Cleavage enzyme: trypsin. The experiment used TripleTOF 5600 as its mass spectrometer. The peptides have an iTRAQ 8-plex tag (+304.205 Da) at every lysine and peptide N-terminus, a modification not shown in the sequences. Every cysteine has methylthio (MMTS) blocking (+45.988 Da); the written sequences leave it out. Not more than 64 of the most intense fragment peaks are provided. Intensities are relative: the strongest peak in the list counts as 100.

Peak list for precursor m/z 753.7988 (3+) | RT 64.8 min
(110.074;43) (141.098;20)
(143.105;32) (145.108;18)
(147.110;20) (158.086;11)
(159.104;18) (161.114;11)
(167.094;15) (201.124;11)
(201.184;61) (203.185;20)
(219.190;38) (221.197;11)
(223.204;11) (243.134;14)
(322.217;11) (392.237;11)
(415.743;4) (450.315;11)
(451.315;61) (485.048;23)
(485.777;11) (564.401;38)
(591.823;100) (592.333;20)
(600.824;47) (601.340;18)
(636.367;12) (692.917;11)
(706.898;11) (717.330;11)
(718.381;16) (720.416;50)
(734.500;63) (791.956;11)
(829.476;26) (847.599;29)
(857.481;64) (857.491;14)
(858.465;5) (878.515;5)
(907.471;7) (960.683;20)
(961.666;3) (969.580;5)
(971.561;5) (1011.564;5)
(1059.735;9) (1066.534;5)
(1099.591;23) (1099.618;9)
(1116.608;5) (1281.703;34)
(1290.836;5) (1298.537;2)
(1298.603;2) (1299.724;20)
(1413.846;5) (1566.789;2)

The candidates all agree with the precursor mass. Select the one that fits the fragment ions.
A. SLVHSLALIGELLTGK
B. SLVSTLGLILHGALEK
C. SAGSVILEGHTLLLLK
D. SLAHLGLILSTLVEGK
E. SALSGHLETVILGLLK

E. The b and y ion matches total 1 for A, 1 for B, 3 for C, 1 for D and 14 for E.

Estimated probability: 0.99
Interpreted peaks: 591.823 is b9-18^2 | 857.481 is b6 | 734.500 is y4 | 451.315 is y1 | 720.416 is b5 | 600.824 is b9^2 | 110.074 is imm H | 564.401 is y2 | 1281.703 is b10-18 | 847.599 is y5 | 829.476 is a6 | 960.683 is y6 | 1299.724 is b10 | 243.134 is LE internal | 201.124 is LS internal | 485.777 is b7^2 | 706.898 is b11^2 | 791.956 is b13^2 | 1059.735 is y7 | 1099.618 is b8